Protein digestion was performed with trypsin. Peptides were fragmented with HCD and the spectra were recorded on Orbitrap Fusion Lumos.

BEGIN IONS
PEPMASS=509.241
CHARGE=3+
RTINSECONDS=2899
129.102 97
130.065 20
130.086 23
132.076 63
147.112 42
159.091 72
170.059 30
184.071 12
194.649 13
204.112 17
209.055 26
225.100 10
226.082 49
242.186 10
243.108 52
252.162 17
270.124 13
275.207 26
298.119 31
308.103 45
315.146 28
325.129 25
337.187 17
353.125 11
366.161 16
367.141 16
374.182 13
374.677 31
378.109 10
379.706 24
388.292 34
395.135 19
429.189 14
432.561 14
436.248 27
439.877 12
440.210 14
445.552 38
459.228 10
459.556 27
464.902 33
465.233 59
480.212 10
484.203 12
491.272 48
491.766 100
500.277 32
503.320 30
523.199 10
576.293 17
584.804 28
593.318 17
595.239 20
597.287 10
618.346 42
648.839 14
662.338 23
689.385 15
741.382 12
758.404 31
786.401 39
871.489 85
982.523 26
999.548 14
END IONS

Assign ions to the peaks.
y1 +K 147.112, y2 +K 275.207, y3 +L 388.292, y3++ 194.649, y4 +D 503.320, y4++ 252.162, y5 +D 618.346, y6 +A 689.385, b2 +NQ 243.108, b3 +W 429.189, y1-H2O 129.102, y1-NH3 130.086, y7-H3PO4 758.404, y7-H3PO4++ 379.706, y8-H3PO4 871.489, y8-H3PO4++ 436.248, y9-H3PO4 999.548, y9-H3PO4++ 500.277, y10-H3PO4++ 593.318, b2-H2O 225.100, b2-NH3 226.082, immonium W 159.091

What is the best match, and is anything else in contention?
NQWQLS[+79.9663]ADDLKK (firm)

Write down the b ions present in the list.
b2 and b3.

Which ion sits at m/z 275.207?
Identity of m/z 275.207: y2 - the last 2 residues (KK), charge 1+.

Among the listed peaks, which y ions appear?
y1, y2, y3, y4, y5 and y6.

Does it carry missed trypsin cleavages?
1, after K11.